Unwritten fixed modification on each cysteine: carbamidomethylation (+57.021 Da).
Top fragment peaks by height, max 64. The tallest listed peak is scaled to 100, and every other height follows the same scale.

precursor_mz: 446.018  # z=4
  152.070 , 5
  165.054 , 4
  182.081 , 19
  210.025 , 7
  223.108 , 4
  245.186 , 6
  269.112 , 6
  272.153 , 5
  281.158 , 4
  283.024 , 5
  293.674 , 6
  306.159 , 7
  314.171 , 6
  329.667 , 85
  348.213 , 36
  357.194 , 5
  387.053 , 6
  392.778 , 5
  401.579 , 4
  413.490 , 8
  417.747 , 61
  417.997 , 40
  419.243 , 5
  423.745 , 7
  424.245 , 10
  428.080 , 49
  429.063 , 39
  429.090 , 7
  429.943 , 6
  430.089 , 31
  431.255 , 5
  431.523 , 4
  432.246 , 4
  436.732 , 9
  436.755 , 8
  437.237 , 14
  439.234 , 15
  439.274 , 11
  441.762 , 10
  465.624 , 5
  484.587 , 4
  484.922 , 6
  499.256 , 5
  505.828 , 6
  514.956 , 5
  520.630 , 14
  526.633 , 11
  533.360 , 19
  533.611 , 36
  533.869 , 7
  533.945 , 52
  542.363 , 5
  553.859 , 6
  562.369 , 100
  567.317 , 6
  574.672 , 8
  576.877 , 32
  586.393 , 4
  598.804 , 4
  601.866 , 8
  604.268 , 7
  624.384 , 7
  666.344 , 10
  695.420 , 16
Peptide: RTERDPIERVKRLL
Posterior probability: 80%
Could also be: something else 20%
Peak assignments: {"y2": 245.19, "b4++": 272.15, "b5++": 329.67, "y6++": 392.78, "p-NH3++++": 441.76, "y11+++": 465.62, "b8++": 499.26, "y9-NH3++": 553.86, "y9++": 562.37}

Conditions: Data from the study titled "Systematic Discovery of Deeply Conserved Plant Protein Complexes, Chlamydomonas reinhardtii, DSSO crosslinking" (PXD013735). The sample was taken from Chlamydomonas reinhardtii. Native lysate fractionated on BioSep SEC-s-4000; fractions crosslinked with 0.5 mM DSSO for 1 h, ultrafiltered, reduced/alkylated, digested with trypsin or chymotrypsin, C18 desalted; Orbitrap Fusion Lumos, 135 min data-dependent MS2 (CID) and MS3 (HCD) crosslink method. Sample details: run type: fraction series; strain: UTEX 90; material: whole-cell native extract; treatment: DSSO crosslinking (0.5 mM, 1 hour); extract: size exclusion chromatography fraction of native extract; fraction: SEC fraction 15. Protease: chymotrypsin. Spectra were acquired by CID fragmentation; the instrument was Orbitrap Fusion Lumos.